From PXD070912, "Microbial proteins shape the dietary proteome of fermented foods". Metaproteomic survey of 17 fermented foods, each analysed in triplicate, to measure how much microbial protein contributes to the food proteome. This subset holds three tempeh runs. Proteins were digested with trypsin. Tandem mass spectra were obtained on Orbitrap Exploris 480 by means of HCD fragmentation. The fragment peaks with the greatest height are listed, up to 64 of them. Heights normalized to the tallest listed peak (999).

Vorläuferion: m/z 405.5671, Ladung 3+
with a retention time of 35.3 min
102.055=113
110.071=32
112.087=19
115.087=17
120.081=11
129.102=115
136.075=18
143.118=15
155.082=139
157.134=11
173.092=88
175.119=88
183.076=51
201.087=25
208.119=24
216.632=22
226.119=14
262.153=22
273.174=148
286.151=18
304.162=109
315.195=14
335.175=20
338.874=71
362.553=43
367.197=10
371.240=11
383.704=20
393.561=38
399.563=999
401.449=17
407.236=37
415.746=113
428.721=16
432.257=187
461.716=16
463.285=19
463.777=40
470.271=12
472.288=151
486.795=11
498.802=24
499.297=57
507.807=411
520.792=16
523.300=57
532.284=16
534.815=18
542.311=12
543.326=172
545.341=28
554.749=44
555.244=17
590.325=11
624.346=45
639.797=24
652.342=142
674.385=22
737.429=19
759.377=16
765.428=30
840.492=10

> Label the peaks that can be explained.
ion	m/z
a1	102.055
imm. R-NH3	112.087
a2	173.092
y1	175.119
b2-H2O	183.076
b2	201.087
y3-NH3(2+)	208.119
y3(2+)	216.632
b5-H2O(2+)	262.153
y4(2+)	273.174
y2-H2O	286.151
y2	304.162
y7(3+)	315.195
y8(3+)	338.874
y9(3+)	362.553
b4-H2O	367.197
precursor-H2O(3+)	399.563
y6-NH3(2+)	407.236
y6(2+)	415.746
y3	432.257
y7-H2O(2+)	463.285
y7-NH3(2+)	463.777
internal ALRE	470.271
y7(2+)	472.288
y8-H2O(2+)	498.802
y8-NH3(2+)	499.297
y8(2+)	507.807
b9(2+)	520.792
b5-H2O	523.300
y9-NH3(2+)	534.815
y9(2+)	543.326
y4	545.341
b6-H2O	652.342
y5	674.385
b7-H2O	765.428

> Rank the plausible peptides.
EAALREIKER [99%]